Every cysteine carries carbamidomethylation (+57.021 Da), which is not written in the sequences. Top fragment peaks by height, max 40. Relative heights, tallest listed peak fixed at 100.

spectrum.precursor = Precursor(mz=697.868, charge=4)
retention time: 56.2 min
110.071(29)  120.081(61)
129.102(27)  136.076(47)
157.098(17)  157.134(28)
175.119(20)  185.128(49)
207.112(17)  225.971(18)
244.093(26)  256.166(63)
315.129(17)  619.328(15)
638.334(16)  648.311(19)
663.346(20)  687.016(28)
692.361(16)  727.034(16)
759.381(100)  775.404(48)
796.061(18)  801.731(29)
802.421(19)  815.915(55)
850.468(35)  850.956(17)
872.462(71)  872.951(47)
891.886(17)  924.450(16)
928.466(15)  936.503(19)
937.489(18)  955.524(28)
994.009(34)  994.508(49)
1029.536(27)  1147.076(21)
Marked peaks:
mz,ion
110.071,imm. H
120.081,imm. F
136.076,imm. Y
157.134,a2
175.119,y1
185.128,b2
244.093,internal-DQ
256.166,b3
315.129,internal-ADQ
759.381,y13++
775.404,y6
815.915,y14++
872.462,y15++
936.503,y16++
994.009,y17++
994.508,y17++ 13C
1029.536,y18++
Peptide: IAALQSFADQLIGADHYAKPEIFNR (highly likely)
Molecular formula: C127H194N34O37; Theoretical neutral mass: 2787.4344 Da; Intensity explained: 60%; Bonds covered: 10 of 24; Precursor neutral mass: 2787.443 Da

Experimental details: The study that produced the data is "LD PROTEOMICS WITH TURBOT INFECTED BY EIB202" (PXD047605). The specimen is from Scophthalmus maximus. Sample conditions: material: liver lipid droplets; time: 48 hours post-injection; treatment: PBS injection (control). The peptides come from proteins digested with trypsin. MS2 spectra: HCD, acquired on Q Exactive HF.